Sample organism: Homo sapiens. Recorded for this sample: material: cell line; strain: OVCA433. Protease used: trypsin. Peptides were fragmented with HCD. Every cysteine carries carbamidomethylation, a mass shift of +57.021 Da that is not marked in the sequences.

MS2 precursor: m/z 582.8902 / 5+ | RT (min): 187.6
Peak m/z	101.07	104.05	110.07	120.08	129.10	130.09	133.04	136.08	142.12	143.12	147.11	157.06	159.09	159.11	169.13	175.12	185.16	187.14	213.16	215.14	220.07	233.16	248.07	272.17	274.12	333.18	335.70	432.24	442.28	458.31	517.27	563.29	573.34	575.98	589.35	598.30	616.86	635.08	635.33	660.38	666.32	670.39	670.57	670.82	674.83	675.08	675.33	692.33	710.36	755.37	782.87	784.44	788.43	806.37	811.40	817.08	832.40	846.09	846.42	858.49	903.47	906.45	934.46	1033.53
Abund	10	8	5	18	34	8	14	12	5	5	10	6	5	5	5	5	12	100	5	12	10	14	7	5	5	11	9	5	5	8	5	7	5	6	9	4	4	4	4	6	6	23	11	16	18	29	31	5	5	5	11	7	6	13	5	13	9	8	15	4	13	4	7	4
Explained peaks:
* 104.05 = imm(M)
* 129.10 = y1-H2O
* 130.09 = y1-NH3
* 133.04 = imm(C(cam))
* 147.11 = y1
* 159.09 = imm(W)
* 187.14 = a2
* 215.14 = b2
* 333.18 = y3
* 432.24 = y4
* 517.27 = y9²⁺
* 563.29 = y5
* 692.33 = y6
* 782.87 = y13²⁺
* 806.37 = y7
* 817.08 = y21³⁺
* 832.40 = y14²⁺
* 846.09 = y22³⁺
* 846.42 = y22³⁺ M+1
* 934.46 = y8
* 1033.53 = y9
Top candidate: TICSSVDKLDKVSWEEVKNEMVGEK
Estimated probability: 99%
Alternatives: none
Elemental formula: C124H204N32O44S2; Calculated monoisotopic mass: 2909.4151 Da; Mass error: -0.2 ppm; Matched intensity: 44%; Bond coverage: 13 of 24; From protein: Histidine--tRNA ligase, cytoplasmic (HARS1, P12081); Location: 233-257